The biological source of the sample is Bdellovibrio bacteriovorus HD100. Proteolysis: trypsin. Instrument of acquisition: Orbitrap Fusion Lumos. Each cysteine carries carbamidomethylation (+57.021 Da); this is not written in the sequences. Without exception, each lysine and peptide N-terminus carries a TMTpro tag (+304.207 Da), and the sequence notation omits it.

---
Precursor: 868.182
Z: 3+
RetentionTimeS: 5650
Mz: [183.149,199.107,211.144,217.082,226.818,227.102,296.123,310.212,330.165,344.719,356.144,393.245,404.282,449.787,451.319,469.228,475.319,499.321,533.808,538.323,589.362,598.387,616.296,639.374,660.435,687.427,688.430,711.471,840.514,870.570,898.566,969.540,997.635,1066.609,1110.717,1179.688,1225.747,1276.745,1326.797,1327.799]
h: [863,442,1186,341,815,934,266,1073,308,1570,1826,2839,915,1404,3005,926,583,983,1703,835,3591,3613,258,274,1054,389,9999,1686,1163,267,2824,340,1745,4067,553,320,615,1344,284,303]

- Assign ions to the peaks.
  * 451.319 = y(1)
* 598.387 = y(2)
* 711.471 = y(3)
* 840.514 = y(4)
* 1066.609 = y(6)
* 533.808 = y(6)++
* 1179.688 = y(7)
* 1276.745 = y(8)
* 404.282 = b(1)
* 475.319 = b(2)
* 589.362 = b(3)
* 688.430 = b(4)
* 898.566 = b(6)
* 997.635 = b(7)
* 1110.717 = b(8)
* 1225.747 = b(9)
* 1326.797 = b(10)
* 660.435 = a(4)
* 870.570 = a(6)
* 183.149 = PL-CO internal
* 199.107 = TP internal
* 211.144 = PL internal
* 217.082 = DT internal
* 227.102 = PE internal
* 310.212 = VPL internal
* 330.165 = LDT internal
* 356.144 = PEE internal
* 469.228 = LPEE internal
* 538.323 = PLVLD internal
* 616.296 = PEELF internal
* 639.374 = PLVLDT internal
* 1327.799 = b(10) M+1

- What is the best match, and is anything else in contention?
  VANVPLVLDTPLPEELFK (prob. 0.99)

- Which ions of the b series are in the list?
  b1, b2, b3, b4, b6, b7, b8, b9 and b10.

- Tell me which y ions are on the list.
  y1, y2, y3, y4, y6, y7 and y8.

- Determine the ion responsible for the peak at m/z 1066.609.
  The ion y(6) gives the peak at m/z 1066.609; it corresponds to the last 6 residues (PEELFK), charge 1+.

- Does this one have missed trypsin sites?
  Missed sites: 0.